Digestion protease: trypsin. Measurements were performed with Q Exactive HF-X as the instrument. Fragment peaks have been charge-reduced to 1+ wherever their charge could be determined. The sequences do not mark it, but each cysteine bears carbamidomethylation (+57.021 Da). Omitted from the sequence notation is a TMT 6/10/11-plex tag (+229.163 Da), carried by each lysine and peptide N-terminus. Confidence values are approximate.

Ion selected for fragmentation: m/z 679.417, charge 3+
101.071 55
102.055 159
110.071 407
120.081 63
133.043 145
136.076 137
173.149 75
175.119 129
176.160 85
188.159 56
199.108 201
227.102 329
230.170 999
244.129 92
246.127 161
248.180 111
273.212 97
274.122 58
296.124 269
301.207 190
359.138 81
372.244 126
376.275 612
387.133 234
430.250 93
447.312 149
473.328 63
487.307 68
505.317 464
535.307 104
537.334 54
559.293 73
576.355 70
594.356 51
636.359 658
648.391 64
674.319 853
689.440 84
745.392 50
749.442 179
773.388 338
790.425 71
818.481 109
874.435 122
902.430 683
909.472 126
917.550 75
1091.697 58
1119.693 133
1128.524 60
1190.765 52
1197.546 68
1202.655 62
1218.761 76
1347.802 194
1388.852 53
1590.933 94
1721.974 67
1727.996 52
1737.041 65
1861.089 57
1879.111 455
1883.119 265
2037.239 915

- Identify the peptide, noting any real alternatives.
  1. AAYLNKVELEAK | 0.99

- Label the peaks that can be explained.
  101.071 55 n/a
102.055 159 Imm-E
110.071 407 n/a
120.081 63 n/a
133.043 145 n/a
136.076 137 Imm-Y
173.149 75 n/a
175.119 129 n/a
176.160 85 n/a
188.159 56 n/a
199.108 201 n/a
227.102 329 n/a
230.170 999 cleaved tag
244.129 92 n/a
246.127 161 n/a
248.180 111 n/a
273.212 97 a1
274.122 58 n/a
296.124 269 n/a
301.207 190 b1
359.138 81 n/a
372.244 126 b2
376.275 612 y1
387.133 234 n/a
430.250 93 n/a
447.312 149 y2
473.328 63 n/a
487.307 68 n/a
505.317 464 n/a
535.307 104 b3
537.334 54 n/a
559.293 73 n/a
576.355 70 y3
594.356 51 n/a
636.359 658 n/a
648.391 64 b4
674.319 853 n/a
689.440 84 y4
745.392 50 n/a
749.442 179 n/a
773.388 338 n/a
790.425 71 n/a
818.481 109 y5
874.435 122 n/a
902.430 683 n/a
909.472 126 n/a
917.550 75 y6
1091.697 58 a6
1119.693 133 b6
1128.524 60 n/a
1190.765 52 a7
1197.546 68 n/a
1202.655 62 n/a
1218.761 76 b7
1347.802 194 b8
1388.852 53 y8
1590.933 94 n/a
1721.974 67 n/a
1727.996 52 n/a
1737.041 65 n/a
1861.089 57 n/a
1879.111 455 n/a
1883.119 265 n/a
2037.239 915 n/a